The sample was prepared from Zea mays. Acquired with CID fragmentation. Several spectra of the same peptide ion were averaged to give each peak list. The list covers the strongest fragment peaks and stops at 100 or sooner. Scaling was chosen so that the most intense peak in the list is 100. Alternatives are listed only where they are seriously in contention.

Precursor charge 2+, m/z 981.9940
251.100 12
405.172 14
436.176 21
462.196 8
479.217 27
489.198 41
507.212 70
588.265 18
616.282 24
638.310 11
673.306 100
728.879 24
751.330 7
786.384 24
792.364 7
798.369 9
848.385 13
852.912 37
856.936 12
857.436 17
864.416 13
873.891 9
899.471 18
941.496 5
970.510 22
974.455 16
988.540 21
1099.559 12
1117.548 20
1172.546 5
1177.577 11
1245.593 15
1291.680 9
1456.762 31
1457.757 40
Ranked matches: {"SYQGAPFIEALIGPQEDK": "99%"}
Formula: C89H135N21O29
Monoisotopic mass: 1961.9735 Da
Share of listed intensity explained: 71%
Bonds covered: 10 of 17
Stretches of unproven order: S1-Y2, Q3-G4, P6-F7, P14-K18
Fragment annotation: 251.100 is b(2), 436.176 is b(4), 479.217 is a(5), 489.198 is b(5)-H2O, 507.212 is b(5), 616.282 is y(5), 673.306 is y(6), 728.879 is y(13)^2+, 751.330 is b(7), 786.384 is y(7), 856.936 is y(16)^2+, 857.436 is y(16)^2+ iso1, 864.416 is b(8), 899.471 is y(8), 970.510 is y(9), 1099.559 is y(10), 1177.577 is b(11), 1456.762 is y(13), 1457.757 is y(13) iso1